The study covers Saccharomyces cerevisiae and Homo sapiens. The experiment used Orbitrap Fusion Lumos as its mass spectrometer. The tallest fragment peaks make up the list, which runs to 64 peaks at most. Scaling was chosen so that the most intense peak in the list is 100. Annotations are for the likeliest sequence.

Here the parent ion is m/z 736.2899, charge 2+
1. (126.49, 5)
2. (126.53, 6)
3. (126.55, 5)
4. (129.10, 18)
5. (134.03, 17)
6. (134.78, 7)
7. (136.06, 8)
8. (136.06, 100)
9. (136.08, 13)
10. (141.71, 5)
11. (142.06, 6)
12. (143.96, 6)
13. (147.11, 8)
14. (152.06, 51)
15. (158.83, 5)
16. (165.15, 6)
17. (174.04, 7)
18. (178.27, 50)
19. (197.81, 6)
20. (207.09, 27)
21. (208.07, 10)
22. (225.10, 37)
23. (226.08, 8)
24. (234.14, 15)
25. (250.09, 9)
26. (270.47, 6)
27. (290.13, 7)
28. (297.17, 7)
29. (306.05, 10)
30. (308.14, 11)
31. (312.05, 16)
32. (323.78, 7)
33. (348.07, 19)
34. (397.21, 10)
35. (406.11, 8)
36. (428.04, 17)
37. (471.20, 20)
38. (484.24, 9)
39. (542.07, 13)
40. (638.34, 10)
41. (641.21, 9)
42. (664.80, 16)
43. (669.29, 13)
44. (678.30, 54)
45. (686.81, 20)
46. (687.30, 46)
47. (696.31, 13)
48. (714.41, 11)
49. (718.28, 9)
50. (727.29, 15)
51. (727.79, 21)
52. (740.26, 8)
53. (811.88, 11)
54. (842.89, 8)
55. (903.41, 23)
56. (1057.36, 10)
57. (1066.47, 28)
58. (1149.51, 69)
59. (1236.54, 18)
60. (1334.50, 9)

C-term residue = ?
It is lysine (K).

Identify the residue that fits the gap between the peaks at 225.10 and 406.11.
The separation is 181.01, consistent with threonine (T) with phosphorylation at residue mass 181.01.

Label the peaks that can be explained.
y1-H2O 129.10; immonium Y 136.08; y1 147.11; b2-H2O 207.09; b2 225.10; y2 234.14; b3-H3PO4 308.14; y3 397.21; b3 406.11; b4-H3PO4 471.20; y4 484.24; parent-H3PO4²⁺ 687.30; parent-H2O²⁺ 727.29; parent-H2O²⁺+i 727.79; y9 903.41; b10-H2O 1057.36; y10 1066.47; y11-H3PO4 1149.51; y12-H3PO4 1236.54

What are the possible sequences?
HST(+79.97)YSSSASSYSK
Confidence in the match: 90%